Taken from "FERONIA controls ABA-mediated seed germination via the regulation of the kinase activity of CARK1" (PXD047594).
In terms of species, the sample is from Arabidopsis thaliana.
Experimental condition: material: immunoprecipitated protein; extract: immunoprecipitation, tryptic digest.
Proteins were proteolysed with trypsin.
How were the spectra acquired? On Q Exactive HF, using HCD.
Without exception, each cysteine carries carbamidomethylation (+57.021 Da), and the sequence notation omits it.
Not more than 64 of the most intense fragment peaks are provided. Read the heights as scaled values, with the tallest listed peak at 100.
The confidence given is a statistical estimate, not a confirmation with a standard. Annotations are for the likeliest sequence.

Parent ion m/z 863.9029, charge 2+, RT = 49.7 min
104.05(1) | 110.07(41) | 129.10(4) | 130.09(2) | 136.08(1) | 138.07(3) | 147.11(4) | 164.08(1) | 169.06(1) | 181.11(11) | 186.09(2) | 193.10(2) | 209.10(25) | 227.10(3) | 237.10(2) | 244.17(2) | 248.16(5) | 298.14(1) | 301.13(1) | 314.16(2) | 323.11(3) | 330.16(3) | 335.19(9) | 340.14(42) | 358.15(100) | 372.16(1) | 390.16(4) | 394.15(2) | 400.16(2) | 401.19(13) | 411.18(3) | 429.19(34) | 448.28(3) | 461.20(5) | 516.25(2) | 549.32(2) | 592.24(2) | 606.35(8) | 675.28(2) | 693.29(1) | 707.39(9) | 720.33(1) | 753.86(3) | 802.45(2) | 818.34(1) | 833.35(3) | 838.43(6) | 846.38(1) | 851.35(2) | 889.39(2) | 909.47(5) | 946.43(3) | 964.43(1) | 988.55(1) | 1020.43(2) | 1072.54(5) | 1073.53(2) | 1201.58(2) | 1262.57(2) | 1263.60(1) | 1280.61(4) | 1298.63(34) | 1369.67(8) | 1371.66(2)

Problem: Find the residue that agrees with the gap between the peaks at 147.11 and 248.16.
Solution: The peaks are 101.05 apart, matching threonine (T) with residue mass 101.05.

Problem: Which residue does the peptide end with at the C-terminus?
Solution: K (lysine).

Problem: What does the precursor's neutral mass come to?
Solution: Using (m/z − 1.00728) × 2, the mass is 1725.791 Da.

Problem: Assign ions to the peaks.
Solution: 104.05 [M immonium] | 110.07 [H immonium] | 129.10 [y1-H2O+] | 130.09 [y1-NH3+] | 136.08 [Y immonium] | 147.11 [y1+] | 181.11 [int HA-CO] | 193.10 [a2+] | 209.10 [int HA] | 227.10 [int PE] | 248.16 [y2+] | 298.14 [int APE] | 301.13 [int YH] | 330.16 [a3+] | 335.19 [y3+] | 340.14 [b3-H2O+] | 358.15 [b3+] | 390.16 [int PEY] | 401.19 [a4+] | 411.18 [b4-H2O+] | 429.19 [b4+] | 448.28 [y4+] | 461.20 [int APEY] | 549.32 [y5+] | 592.24 [int PEYAM] | 606.35 [y6+] | 693.29 [int PEYAMT] | 707.39 [y7+] | 753.86 [y14++] | 818.34 [b7+] | 838.43 [y8+] | 889.39 [b8+] | 909.47 [y9+] | 1020.43 [b9+] | 1072.54 [y10+] | 1201.58 [y11+] | 1280.61 [y12-H2O+] | 1298.63 [y12+] | 1369.67 [y13+]

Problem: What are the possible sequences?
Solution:
#1 GYHAPEYAMTGTLSTK [high, 90%]